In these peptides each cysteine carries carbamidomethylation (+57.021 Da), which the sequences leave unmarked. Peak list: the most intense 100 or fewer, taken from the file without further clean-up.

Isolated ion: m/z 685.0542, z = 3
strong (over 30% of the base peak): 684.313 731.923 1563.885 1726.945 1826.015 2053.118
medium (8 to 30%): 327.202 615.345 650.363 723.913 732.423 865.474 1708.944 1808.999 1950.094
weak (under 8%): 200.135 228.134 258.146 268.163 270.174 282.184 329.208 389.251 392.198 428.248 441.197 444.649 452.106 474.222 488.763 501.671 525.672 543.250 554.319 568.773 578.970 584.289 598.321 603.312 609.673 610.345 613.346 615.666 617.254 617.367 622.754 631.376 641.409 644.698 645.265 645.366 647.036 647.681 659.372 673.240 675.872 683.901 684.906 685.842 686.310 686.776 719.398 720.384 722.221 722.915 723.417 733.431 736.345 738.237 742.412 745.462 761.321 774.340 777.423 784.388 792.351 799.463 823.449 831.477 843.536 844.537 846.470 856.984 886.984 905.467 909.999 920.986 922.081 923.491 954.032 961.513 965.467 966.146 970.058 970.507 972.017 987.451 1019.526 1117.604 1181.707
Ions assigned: 389.251 (y4+); 631.376 (y6+ +EL); 843.536 (y8+ +VI); 731.923 (y14++); 1563.885 (y15+ +T); 1726.945 (y16+ +Y); 1826.015 (y17+ +V); 970.058 (y18++ +L); 647.036 (y18+++); 228.134 (b2+ +NL); 327.202 (b3+ +V); 954.032 (b18++); 617.367 (y12-H2O++); 722.915 (y14-H2O++); 1708.944 (y16-H2O+); 1808.999 (y17-NH3+); 428.248 (internal ELGK); 723.417 (y14-H2O++ iso1); 723.913 (y14-H2O++ iso2); 732.423 (y14++ iso1)
Top hit: NLVYTPNAHTVVIELGKGK
Confidence: confident, 99%
Mods: none; Precursor mass error: +1.9 ppm; Share of listed intensity explained: 45%; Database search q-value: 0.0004

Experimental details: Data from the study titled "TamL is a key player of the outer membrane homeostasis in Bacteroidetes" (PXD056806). Species: Flavobacterium johnsoniae. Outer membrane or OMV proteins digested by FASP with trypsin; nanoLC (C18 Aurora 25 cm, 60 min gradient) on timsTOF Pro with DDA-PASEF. Recorded for this sample: medium: CYE medium. Protein digestion was performed with trypsin. Acquisition instrument: timsTOF Pro.